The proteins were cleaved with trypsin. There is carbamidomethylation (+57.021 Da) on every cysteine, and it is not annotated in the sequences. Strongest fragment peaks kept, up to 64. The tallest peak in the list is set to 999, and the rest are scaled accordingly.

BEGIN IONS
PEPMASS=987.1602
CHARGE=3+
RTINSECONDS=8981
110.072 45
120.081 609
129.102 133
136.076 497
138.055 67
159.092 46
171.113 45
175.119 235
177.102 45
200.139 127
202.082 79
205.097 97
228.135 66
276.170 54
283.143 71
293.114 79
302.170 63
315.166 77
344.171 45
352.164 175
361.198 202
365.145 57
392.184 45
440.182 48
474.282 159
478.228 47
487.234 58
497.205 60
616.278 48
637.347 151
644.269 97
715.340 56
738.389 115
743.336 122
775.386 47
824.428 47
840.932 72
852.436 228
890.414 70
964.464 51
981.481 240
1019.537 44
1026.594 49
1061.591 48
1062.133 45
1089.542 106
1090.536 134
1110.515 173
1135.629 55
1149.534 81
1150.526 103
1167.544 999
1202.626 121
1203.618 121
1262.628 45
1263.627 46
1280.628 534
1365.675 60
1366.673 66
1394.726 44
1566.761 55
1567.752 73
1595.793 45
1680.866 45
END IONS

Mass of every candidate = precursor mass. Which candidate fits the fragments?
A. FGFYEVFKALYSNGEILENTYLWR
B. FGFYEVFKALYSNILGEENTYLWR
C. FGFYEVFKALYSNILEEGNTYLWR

Answer: B

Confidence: confident
Annotation: 175.119 = y1 | 361.198 = y2 | 474.282 = y3 | 637.347 = y4 | 738.389 = y5 | 852.436 = y6 | 981.481 = y7 | 1110.515 = y8 | 1167.544 = y9 | 1280.628 = y10 | 205.097 = b2 | 352.164 = b3 | 644.269 = b5 | 743.336 = b6 | 890.414 = b7 | 1089.542 = b9 | 1202.626 = b10 | 1365.675 = b11 | 1566.761 = b13 | 344.171 = y2-NH3 | 964.464 = y7-NH3 | 1149.534 = y9-H2O | 1150.526 = y9-NH3 | 1262.628 = y10-H2O | 177.102 = a2 | 616.278 = a5 | 715.340 = a6 | 171.113 = int. LG | 200.139 = int. KA | 202.082 = int. SN | 228.135 = int. NI | 276.170 = int. FK | 293.114 = int. YE | 315.166 = int. SNI | 365.145 = int. YSN | 392.184 = int. YEV | 440.182 = int. FYE | 478.228 = int. LYSN | 497.205 = int. GFYE | 120.081 = imm F | 136.076 = imm Y | 159.092 = imm W | 1263.627 = y10-H2O 13C | 1366.673 = b11 13C | 1567.752 = b13 13C